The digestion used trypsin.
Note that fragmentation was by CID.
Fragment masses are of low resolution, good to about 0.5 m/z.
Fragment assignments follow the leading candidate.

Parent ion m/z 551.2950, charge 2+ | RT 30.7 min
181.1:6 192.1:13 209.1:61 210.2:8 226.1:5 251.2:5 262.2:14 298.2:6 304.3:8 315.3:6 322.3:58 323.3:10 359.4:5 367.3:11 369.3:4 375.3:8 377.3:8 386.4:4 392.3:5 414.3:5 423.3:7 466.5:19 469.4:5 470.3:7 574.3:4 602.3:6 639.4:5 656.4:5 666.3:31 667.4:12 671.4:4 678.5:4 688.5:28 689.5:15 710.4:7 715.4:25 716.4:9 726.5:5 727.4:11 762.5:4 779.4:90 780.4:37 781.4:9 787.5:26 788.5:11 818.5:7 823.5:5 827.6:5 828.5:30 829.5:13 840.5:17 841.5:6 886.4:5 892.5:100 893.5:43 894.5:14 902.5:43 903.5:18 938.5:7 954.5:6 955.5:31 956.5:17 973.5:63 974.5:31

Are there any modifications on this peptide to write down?
No modifications to list.

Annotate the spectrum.
262.2 (y2); 375.3 (y3); 574.3 (y5); 688.5 (y6); 787.5 (y7); 902.5 (y8); 973.5 (y9); 315.3 (b3); 414.3 (b4); 656.4 (b6); 727.4 (b7); 840.5 (b8); 955.5 (b9); 671.4 (y6-NH3); 298.2 (b3-NH3); 639.4 (b6-NH3); 710.4 (b7-NH3); 823.5 (b8-NH3); 938.5 (b9-NH3); 386.4 (a4); 689.5 (y6 M+1); 788.5 (y7 M+1); 841.5 (b8 M+1); 903.5 (y8 M+1); 974.5 (y9 M+1)

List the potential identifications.
KADVNQALDK
Est. probability: 90%

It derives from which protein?
Tetratricopeptide repeat protein (B9G79_18020, A0A1Z3NCX8, Bdellovibrio bacteriovorus), residues 100 to 109.

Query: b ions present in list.
b3, b4, b6, b7, b8 and b9.

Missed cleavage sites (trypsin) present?
No cut occurred after K1, so the count is 1.

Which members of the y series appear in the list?
y2, y3, y5, y6, y7, y8 and y9.